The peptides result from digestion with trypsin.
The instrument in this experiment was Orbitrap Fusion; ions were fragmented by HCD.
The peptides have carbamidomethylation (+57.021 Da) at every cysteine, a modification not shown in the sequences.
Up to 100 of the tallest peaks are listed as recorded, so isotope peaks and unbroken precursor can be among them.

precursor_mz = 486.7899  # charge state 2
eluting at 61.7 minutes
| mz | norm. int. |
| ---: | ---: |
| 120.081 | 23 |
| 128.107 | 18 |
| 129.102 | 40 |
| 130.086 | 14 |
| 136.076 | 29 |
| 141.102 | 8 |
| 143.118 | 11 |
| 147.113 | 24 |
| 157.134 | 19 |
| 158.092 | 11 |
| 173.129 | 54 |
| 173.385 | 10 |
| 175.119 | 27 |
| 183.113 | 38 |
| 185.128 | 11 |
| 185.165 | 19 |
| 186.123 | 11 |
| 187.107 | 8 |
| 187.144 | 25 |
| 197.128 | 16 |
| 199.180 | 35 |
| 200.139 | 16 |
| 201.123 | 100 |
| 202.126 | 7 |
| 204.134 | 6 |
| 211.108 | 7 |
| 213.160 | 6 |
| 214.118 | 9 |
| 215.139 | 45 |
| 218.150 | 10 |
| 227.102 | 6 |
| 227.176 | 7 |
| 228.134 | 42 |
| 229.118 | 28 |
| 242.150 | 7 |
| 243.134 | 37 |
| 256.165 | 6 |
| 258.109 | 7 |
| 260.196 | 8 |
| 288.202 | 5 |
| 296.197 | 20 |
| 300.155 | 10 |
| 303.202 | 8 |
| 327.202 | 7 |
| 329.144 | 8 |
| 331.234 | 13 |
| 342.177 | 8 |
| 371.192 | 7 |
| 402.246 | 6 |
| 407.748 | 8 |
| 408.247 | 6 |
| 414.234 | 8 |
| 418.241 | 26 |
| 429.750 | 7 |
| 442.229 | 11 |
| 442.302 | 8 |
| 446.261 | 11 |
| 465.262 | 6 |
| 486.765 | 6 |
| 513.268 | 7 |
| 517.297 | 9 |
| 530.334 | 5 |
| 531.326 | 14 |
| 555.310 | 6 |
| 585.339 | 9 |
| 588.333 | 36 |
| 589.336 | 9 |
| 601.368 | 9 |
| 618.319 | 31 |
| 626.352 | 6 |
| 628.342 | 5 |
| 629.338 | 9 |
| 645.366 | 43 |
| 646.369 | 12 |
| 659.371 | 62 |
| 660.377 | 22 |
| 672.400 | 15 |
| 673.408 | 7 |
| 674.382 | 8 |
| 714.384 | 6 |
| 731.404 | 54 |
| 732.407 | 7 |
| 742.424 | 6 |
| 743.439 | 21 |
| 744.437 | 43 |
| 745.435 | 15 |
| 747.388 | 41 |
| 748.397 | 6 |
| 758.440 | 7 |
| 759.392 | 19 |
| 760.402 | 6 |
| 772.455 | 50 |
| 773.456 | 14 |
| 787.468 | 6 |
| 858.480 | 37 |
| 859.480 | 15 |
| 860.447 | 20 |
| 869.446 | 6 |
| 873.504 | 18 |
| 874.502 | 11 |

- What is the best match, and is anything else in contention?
  VTLAAADLAK
Estimated confidence: secure, 99%

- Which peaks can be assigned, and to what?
  129.102	y1-H2O
130.086	y1-NH3
147.113	y1
173.129	a2
183.113	b2-H2O
200.139	y2-H2O
201.123	b2
202.126	b2 iso1
214.118	internal AAA
218.150	y2
256.165	internal LAA
258.109	internal AAD
296.197	b3-H2O
300.155	internal ADL
327.202	internal LAAA
329.144	internal AAAD
331.234	y3
371.192	internal AADL
446.261	y4
517.297	y5
588.333	y6
589.336	y6 iso1
659.371	y7
660.377	y7 iso1
772.455	y8
773.456	y8 iso1
873.504	y9
874.502	y9 iso1